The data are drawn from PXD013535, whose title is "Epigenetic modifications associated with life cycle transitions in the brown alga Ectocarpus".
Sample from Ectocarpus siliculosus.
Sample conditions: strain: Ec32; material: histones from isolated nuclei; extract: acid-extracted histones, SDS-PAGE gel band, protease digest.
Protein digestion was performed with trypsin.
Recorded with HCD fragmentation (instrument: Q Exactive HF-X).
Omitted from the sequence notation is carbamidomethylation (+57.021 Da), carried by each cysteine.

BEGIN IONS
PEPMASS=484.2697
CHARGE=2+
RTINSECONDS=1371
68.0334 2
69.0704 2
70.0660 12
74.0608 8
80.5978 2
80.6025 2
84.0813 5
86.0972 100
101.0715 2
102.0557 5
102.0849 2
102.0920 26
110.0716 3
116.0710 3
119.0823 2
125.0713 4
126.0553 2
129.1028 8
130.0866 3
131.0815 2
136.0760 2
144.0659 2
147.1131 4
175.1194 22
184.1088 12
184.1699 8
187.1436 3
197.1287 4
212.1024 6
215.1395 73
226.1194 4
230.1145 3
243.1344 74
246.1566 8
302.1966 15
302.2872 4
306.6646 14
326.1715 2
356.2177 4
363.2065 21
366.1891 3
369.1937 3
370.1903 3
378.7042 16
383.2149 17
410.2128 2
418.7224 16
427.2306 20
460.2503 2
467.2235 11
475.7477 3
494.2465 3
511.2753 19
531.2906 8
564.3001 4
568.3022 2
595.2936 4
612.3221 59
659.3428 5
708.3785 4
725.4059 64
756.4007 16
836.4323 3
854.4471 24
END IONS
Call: IEITQHAR
P(correct): 0.99
Formula: C41H70N14O13; Calculated mass: 966.5247 Da; Precursor error: +0.2 ppm; Backbone bonds with an ion: 7 of 7; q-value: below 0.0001; Protein match: 60S ribosomal protein L37a (Esi_0185_0028, D7FP42); Location: 29-36; Taxon: Ectocarpus siliculosus; Residues whose order the peaks leave open: none
What each peak is:
mz,ion
175.12,y1
246.16,y2
383.21,y3
511.28,y4
612.32,y5
306.66,y5++
725.41,y6
363.21,y6++
854.45,y7
243.13,b2
356.22,b3
366.19,y3-NH3
494.25,y4-NH3
595.29,y5-NH3
708.38,y6-NH3
836.43,y7-H2O
418.72,y7-H2O++
568.30,b5-NH3
215.14,a2
212.10,int(TQ-H2O)
230.11,int(TQ)
74.06,imm. T
86.10,imm. L/I
101.07,imm. Q
102.06,imm. E
110.07,imm. H